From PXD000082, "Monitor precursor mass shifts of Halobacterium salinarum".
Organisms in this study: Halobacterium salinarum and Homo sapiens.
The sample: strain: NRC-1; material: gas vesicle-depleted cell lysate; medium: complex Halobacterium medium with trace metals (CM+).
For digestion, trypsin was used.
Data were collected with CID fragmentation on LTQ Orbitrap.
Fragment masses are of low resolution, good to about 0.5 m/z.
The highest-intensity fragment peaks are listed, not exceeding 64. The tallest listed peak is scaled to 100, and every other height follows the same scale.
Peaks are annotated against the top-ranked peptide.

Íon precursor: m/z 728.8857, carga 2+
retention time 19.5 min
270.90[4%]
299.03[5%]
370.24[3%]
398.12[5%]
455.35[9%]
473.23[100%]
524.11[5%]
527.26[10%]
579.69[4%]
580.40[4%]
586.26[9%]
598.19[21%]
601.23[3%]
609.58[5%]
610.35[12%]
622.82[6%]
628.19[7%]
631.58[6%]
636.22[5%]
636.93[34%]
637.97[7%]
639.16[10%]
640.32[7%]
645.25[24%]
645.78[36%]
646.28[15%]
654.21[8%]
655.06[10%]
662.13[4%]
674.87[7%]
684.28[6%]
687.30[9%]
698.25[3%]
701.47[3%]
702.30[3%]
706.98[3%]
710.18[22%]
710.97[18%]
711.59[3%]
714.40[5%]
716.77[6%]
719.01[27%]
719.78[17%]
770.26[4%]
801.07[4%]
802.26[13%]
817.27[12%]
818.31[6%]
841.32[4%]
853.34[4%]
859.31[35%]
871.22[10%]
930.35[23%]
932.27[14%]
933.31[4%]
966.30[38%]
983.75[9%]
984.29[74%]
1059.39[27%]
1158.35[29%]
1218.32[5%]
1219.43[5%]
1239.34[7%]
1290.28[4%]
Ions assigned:
270.90: a4
299.03: b4
370.24: a5
398.12: b5
473.23: y5
527.26: b6
579.69: y12(2+)
586.26: y6
598.19: b7
655.06: b8
687.30: y7
770.26: b9
802.26: y8
841.32: y9-H2O
853.34: b10-H2O
859.31: y9
871.22: b10
930.35: y10
966.30: b11-H2O
984.29: b11
1059.39: y11
1158.35: y12
Best hit: AAGVVEAGDTLPGTAK (prob. 0.99)
Mods: none
Matched intensity: 53%
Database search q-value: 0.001
From protein: Glutamyl-tRNA(Gln) amidotransferase subunit D (gatD, Q9HP20)
Organism: Halobacterium salinarum
Termini: one end was not made by the enzyme
Order not fixed by the main ion series: A1-V4, P12-K16